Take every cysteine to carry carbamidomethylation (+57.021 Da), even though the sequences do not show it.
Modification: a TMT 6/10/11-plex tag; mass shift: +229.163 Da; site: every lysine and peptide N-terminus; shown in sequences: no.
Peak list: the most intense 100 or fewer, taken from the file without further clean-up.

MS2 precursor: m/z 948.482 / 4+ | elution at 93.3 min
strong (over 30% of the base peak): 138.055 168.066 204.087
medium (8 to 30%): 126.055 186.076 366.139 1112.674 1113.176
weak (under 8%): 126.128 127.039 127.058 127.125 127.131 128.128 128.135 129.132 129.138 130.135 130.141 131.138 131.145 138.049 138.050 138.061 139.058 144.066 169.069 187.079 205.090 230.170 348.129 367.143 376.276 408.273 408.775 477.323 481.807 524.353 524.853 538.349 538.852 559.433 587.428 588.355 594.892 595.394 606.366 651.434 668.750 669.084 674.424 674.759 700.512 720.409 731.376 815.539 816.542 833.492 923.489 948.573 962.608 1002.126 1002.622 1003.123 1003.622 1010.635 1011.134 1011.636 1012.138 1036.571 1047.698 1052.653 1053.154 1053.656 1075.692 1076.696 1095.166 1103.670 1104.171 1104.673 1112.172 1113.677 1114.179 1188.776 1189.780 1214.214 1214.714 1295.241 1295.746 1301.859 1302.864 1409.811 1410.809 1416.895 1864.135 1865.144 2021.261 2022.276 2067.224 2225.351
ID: KLDFIILNETK with an N-glycan of about 1769 Da, composition not settled, taking the precursor as the M+1 isotope peak (0.90)
Observed mass: 3789.899 Da
What each peak is:
ion	m/z
reporter	126.13
reporter	127.13
reporter	127.13
reporter	128.13
reporter	128.14
reporter	129.13
reporter	129.14
reporter	130.14
reporter	130.14
reporter	131.14
reporter	131.15
HexNAc fragment oxonium	138.06
HexNAc fragment oxonium isotope	139.06
HexNAc fragment oxonium	144.07
HexNAc-2H2O oxonium	168.07
HexNAc-2H2O oxonium isotope	169.07
HexNAc-H2O oxonium	186.08
HexNAc-H2O oxonium isotope	187.08
HexNAc oxonium	204.09
HexNAc oxonium isotope	205.09
whole tag	230.17
HexHexNAc oxonium	366.14
HexHexNAc oxonium isotope	367.14
y1+	376.28
b3++	408.27
b3++ isotope	408.78
y2+	477.32
b4++	481.81
b5++	538.35
b5++ isotope	538.85
b1+	587.43
y3-H2O+	588.36
b6++	594.89
b6++ isotope	595.39
y3+	606.37
b3+	815.54
b3+ isotope	816.54
b4+	962.61
Y0++	1011.13
Y0++ isotope	1011.64
Y0++ 2nd isotope	1012.14
a5+	1047.70
b5+	1075.69
b5+ isotope	1076.70
Y1++	1112.67
Y1++ isotope	1113.18
Y1++ 2nd isotope	1113.68
Y1++ 3rd isotope	1114.18
b6+	1188.78
b6+ isotope	1189.78
Y2++	1214.21
Y2++ isotope	1214.71
b7+	1301.86
b7+ isotope	1302.86

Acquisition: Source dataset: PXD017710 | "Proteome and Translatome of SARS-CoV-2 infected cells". Sample source (organism): Homo sapiens. For digestion, trypsin was used. Peptides were fragmented with HCD and the spectra were recorded on Q Exactive HF.